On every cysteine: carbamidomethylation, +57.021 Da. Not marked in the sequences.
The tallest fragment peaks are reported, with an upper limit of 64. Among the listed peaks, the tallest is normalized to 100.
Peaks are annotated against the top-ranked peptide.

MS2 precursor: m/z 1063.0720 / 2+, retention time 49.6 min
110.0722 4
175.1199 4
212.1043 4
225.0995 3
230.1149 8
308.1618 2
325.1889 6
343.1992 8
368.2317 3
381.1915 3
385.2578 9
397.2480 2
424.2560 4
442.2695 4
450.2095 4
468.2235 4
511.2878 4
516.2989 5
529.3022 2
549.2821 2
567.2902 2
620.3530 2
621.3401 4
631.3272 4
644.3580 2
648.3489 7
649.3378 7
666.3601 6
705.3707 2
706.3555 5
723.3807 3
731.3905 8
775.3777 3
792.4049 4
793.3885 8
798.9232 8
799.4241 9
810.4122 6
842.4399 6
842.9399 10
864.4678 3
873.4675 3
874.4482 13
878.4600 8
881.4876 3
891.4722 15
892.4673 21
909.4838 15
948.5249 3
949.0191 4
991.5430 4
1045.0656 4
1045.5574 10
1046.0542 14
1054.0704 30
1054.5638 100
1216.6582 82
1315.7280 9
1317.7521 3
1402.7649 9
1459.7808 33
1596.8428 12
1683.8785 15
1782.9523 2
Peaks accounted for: 1054.5638 (p-NH3++), 1216.6582 (y10), 1459.7808 (y13), 1054.0704 (p-H2O++), 1683.8785 (y15), 909.4838 (b9), 891.4722 (b9-H2O), 1596.8428 (y14), 842.9399 (y15++ isotope), 385.2578 (y3), 799.4241 (y14++ isotope), 1402.7649 (y12), 1315.7280 (y11), 798.9232 (y14++), 731.3905 (y6), 230.1149 (b2), 343.1992 (b3), 793.3885 (b8-NH3), 878.4600 (y7), 648.3489 (b6-H2O), 649.3378 (b6-NH3), 325.1889 (b3-H2O), 810.4122 (b8), 842.4399 (y15++), 666.3601 (b6), 516.2989 (y4), 706.3555 (b7-NH3), 949.0191 (y17++ isotope), 991.5430 (y8), 792.4049 (b8-H2O), 424.2560 (b4-H2O), 212.1043 (b2-H2O), 175.1199 (y1), 442.2695 (b4), 511.2878 (b5-H2O), 110.0722 (imm. H), 723.3807 (b7), 225.0995 (int. SH), 368.2317 (y3-NH3), 881.4876 (a9), 381.1915 (int. VSHG), 948.5249 (y17++), 644.3580 (y5), 529.3022 (b5), 1782.9523 (y16), 705.3707 (b7-H2O)
Ranking:
* QTLVSHGSVPQLFSQMPIR: very high, 99%
Modified residues: none | Formula: C94H153N27O27S | Calculated monoisotopic mass: 2124.1150 Da | Error: +6.8 ppm | Backbone bonds with an ion: 15 of 18 | Source protein: DNA polymerase eta (POLH, Q9Y253) | Organism: Homo sapiens | Neutral mass: 2124.129 Da | Order taken from the database: Q1-T2, P10-Q11, P17-I18

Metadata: Taxon: Homo sapiens. Digestion of the proteins employed trypsin. The peptide ions were fragmented by HCD.